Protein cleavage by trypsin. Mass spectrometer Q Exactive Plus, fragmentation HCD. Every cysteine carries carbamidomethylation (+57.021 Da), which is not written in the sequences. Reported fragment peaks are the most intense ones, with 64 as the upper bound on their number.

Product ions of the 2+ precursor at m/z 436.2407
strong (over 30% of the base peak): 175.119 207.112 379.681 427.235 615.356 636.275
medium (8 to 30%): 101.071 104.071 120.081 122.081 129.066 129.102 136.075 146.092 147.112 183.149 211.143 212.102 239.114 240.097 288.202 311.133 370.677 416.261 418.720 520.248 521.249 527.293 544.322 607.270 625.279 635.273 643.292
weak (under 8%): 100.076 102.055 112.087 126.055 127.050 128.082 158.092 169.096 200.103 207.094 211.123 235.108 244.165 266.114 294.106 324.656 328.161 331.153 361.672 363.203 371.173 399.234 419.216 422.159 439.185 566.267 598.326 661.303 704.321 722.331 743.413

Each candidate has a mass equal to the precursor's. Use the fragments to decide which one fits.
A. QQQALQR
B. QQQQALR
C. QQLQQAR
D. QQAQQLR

D = QQAQQLR. b and y ions matched to peaks: 4 for A, 4 for B, 3 for C and 7 for D.

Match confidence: 0.99
Marked peaks: 101.07 (a1) | 112.09 (Imm-R-NH3) | 158.09 (y1-NH3) | 175.12 (y1) | 200.10 (int QA) | 239.11 (b2-H2O) | 240.10 (b2-NH3) | 288.20 (y2) | 311.13 (b3-NH3) | 328.16 (b3) | 399.23 (y3-NH3) | 416.26 (y3) | 427.24 (precursor-H2O(2+)) | 527.29 (y4-NH3) | 544.32 (y4) | 566.27 (b5-H2O) | 598.33 (y5-NH3) | 615.36 (y5) | 743.41 (y6)